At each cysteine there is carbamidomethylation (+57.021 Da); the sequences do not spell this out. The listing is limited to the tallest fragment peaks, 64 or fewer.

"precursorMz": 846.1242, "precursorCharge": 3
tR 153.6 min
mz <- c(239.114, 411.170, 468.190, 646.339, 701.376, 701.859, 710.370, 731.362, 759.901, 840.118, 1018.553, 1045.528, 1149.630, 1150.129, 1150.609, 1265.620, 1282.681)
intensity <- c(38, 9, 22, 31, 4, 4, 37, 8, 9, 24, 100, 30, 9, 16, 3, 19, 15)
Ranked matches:
* HTLQLILGDQYHVPFKPSVESK - 60%
Measured neutral mass: 2535.351 Da
What each peak is:
* 646.34 = y6
* 1018.55 = y9
* 1149.63 = y20++
* 239.11 = b2
* 1282.68 = b11
* 710.37 = b12++
* 759.90 = b13++
* 701.86 = b12-NH3++
* 840.12 = prec-H2O+++
* 1150.13 = y20++ isotope

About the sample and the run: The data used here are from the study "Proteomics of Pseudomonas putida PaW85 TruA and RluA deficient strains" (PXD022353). The origin of the sample is Pseudomonas putida KT2440. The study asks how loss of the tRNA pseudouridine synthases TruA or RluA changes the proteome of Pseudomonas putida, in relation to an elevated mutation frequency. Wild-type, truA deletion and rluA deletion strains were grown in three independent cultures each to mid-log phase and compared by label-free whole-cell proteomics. Conditions of this sample: strain: PaW85 (KT2440 isogenic); material: whole cells; genotype: truA deletion; medium: M9 glucose + casamino acids; time: mid-log phase. Peptides were produced with trypsin as the protease. Instrument: LTQ Orbitrap XL.